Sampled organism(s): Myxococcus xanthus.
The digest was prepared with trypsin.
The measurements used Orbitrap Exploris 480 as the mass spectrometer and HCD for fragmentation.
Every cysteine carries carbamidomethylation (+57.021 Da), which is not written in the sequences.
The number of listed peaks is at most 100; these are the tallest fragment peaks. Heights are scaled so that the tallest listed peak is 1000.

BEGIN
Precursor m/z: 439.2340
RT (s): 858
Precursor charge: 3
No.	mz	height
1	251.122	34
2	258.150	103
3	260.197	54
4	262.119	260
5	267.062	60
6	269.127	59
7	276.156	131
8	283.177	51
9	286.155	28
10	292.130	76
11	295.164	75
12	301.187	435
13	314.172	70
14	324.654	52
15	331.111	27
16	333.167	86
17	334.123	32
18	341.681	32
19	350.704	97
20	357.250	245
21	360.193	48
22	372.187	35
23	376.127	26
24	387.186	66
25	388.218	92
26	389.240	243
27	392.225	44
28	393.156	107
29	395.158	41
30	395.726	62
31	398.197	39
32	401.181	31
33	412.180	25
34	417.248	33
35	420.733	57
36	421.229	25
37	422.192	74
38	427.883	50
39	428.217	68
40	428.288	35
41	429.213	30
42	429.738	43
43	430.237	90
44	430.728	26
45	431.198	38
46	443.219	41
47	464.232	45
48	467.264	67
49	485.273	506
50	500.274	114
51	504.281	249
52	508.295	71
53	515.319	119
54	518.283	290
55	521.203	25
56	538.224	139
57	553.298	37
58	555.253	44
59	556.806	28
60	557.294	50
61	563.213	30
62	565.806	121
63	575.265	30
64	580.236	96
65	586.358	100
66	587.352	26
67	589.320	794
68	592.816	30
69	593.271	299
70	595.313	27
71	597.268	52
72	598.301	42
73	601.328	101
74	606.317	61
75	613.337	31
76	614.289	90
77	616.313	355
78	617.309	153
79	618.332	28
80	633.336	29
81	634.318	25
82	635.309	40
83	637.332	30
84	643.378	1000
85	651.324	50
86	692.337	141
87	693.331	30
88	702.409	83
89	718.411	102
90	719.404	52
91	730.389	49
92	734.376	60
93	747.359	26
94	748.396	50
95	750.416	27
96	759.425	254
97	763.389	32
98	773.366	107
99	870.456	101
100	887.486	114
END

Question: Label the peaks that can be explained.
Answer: 276.156 is y2 | 389.240 is y3 | 518.283 is y4 | 589.320 is y5 | 295.164 is y5++ | 702.409 is y6 | 759.425 is y7 | 887.486 is y8 | 508.295 is y9++ | 565.806 is y10++ | 601.328 is y11++ | 429.213 is b4 | 614.289 is b6 | 464.232 is b9++ | 500.274 is y4-H2O | 286.155 is y5-H2O++ | 870.456 is y8-NH3 | 556.806 is y10-H2O++ | 557.294 is y10-NH3++ | 592.816 is y11-NH3++ | 412.180 is b4-NH3 | 597.268 is b6-NH3 | 314.172 is internal-LAE | 372.187 is internal-DKQ

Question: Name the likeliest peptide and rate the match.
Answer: NADKQGLAELEK (confident)
Probably mixed in: NFMPSPGK (2+, m/z 439.21): 262.119 is b2 | 301.187 is y3 | 388.218 is y4 | 485.273 is y5 | 616.313 is y6